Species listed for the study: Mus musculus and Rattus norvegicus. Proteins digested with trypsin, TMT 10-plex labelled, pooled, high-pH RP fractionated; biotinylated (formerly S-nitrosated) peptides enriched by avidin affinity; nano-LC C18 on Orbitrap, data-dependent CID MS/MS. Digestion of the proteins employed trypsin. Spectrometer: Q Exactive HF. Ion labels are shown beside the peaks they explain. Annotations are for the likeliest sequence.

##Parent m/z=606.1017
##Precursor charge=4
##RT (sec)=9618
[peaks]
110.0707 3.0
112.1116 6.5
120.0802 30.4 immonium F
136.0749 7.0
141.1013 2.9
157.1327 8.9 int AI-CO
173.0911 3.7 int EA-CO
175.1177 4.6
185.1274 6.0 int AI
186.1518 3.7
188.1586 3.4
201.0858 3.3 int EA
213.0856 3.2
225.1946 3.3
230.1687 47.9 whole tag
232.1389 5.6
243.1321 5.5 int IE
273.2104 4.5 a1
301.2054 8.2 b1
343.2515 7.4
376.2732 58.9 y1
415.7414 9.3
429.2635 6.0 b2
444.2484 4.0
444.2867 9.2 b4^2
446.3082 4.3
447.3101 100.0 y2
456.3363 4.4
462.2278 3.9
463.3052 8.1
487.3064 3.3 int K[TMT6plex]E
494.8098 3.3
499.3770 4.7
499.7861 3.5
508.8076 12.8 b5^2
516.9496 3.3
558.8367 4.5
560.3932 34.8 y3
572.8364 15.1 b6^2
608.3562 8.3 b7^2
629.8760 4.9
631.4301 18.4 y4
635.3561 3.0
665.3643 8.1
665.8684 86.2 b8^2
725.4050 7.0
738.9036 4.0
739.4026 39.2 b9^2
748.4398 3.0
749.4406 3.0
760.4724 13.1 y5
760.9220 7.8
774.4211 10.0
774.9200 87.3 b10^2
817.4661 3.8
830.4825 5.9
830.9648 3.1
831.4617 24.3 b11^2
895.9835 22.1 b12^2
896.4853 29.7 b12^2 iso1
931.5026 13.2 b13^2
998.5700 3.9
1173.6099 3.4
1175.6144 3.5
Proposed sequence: [TMT6plex]-AQTK[TMT6plex]EQADFAIEALAK[TMT6plex] [50%] or [TMT6plex]-AQTK[TMT6plex]EQADFALEALAK[TMT6plex] [50%]
Measured neutral mass: 2420.378 Da